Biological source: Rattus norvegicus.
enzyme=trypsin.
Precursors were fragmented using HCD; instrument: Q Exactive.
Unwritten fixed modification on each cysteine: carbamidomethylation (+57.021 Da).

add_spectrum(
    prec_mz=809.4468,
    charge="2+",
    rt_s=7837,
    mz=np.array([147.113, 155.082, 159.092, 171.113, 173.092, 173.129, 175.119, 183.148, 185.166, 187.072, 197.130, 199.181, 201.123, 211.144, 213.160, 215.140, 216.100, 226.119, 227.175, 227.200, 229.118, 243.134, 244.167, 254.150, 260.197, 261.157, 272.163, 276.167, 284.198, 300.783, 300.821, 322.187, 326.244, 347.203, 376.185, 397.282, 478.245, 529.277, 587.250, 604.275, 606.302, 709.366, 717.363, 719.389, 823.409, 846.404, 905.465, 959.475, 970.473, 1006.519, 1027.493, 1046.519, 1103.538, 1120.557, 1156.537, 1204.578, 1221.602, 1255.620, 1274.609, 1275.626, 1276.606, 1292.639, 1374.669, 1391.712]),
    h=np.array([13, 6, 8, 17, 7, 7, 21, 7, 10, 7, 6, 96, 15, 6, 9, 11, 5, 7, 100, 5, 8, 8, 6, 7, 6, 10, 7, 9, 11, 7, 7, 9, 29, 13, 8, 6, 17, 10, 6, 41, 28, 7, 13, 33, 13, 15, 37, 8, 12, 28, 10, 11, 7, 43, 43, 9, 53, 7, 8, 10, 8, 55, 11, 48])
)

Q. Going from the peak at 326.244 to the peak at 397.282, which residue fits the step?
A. The distance between the peaks is 71.038, which fits the residue mass of alanine (A), 71.037.

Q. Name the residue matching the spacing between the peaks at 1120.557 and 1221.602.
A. Gap: 101.045 | Match: threonine (T) | Residue mass: 101.048

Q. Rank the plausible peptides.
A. LIVATNTWLQMATR
How sure: almost certain

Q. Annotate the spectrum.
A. int. AT-H2O 155.08; immonium W 159.09; int. VA 171.11; int. AT 173.09; y1 175.12; int. IV-CO 185.17; a2 199.18; int. IV 213.16; int. TN 216.10; b2 227.18; int. VAT-H2O 254.15; int. VAT 272.16; y2 276.17; int. IVA 284.20; b3 326.24; y3 347.20; b4 397.28; y4 478.25; int. TWLQ 529.28; y5 606.30; y6 719.39; y7 905.47; y8 1006.52; y9-NH3 1103.54; y9 1120.56; y10-NH3 1204.58; y10 1221.60; y11-NH3 1275.63; y11 1292.64; y12 1391.71

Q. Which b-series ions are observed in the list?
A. b2, b3 and b4.

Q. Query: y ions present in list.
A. y1, y2, y3, y4, y5, y6, y7, y8, y9, y10, y11 and y12.